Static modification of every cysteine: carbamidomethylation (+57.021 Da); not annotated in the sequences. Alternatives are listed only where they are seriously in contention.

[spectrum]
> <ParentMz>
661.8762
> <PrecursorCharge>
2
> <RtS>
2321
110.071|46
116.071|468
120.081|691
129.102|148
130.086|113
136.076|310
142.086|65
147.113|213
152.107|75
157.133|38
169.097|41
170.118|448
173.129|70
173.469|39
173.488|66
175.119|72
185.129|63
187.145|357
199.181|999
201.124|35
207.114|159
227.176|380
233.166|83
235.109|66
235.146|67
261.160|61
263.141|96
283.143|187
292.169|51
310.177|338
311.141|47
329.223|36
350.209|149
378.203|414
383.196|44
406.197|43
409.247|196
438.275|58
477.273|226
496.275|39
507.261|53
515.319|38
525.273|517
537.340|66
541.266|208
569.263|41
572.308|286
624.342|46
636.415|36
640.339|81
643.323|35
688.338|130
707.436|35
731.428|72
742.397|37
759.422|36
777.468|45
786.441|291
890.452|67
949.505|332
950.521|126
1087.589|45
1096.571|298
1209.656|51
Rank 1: LLFYK(+86.04)YVYK
Match confidence: 90%
Chemical formula: C69H99N11O15
Calculated mass: 1321.7322 Da
Precursor error: +4.3 ppm
Share of listed intensity explained: 69%
Bond coverage: 8 of 8
Precursor neutral mass: 1321.738 Da
Residues the ladder does not order: none
Matched peaks: 120.081 imm. F, 129.102 y(1)-18, 130.086 y(1)-17, 136.076 imm. Y, 147.113 y(1), 199.181 a(2), 227.176 b(2), 233.166 int(LF-28), 235.146 int(YV-28), 261.160 int(LF), 263.141 int(YV), 283.143 int(FY-28), 310.177 y(2), 311.141 int(FY), 350.209 int(YK(+86.04)-28), 378.203 int(YK(+86.04)), 409.247 y(3), 477.273 int(K(+86.04)YV), 525.273 int(FYK(+86.04)), 541.266 int(YK(+86.04)Y), 572.308 y(4), 640.339 int(YK(+86.04)YV), 688.338 int(FYK(+86.04)Y), 786.441 y(5), 949.505 y(6), 1096.571 y(7), 1209.656 y(8)

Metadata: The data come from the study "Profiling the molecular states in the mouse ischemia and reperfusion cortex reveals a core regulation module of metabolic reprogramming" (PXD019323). Material from Mus musculus was analysed. Digested with trypsin. Acquisition: HCD on Q Exactive Plus.